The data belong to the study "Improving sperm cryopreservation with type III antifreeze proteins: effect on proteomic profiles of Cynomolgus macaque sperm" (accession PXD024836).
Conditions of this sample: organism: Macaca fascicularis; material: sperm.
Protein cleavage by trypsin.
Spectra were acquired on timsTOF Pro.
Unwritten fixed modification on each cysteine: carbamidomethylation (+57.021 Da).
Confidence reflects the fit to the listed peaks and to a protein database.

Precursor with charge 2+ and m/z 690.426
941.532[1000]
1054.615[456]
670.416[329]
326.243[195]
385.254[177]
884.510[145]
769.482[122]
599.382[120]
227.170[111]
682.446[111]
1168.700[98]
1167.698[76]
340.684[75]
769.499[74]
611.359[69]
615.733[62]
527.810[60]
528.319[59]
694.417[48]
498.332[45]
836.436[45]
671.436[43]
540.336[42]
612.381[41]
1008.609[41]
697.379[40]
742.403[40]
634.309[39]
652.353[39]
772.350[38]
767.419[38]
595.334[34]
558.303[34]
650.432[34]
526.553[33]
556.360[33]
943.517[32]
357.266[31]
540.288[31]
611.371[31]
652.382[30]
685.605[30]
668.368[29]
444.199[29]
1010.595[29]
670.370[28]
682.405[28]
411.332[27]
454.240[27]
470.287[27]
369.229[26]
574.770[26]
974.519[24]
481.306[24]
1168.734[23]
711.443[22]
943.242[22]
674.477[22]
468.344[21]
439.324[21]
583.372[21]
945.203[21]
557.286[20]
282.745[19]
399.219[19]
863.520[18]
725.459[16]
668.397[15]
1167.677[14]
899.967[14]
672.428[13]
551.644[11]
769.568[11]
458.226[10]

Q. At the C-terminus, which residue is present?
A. Arginine, i.e. R.

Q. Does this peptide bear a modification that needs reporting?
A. No, none to report.

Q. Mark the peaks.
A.
385.254 → y3 +PLR
498.332 → y4 +L
599.382 → y5 +T
670.416 → y6 +A
769.482 → y7 +V
884.510 → y8 +D
941.532 → y9 +G
1054.615 → y10 +L
527.810 → y10^2
1167.698 → y11 +L
326.243 → b3 +VLL
439.324 → b4 +L
611.371 → b6 +GD
481.306 → y4-17
411.332 → a4
583.372 → a6
399.219 → internal-LLGD
1168.700 → y11 13C

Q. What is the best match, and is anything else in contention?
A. VLLLGDVATLPLR
Probability: 99%

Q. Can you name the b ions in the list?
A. b3, b4 and b6.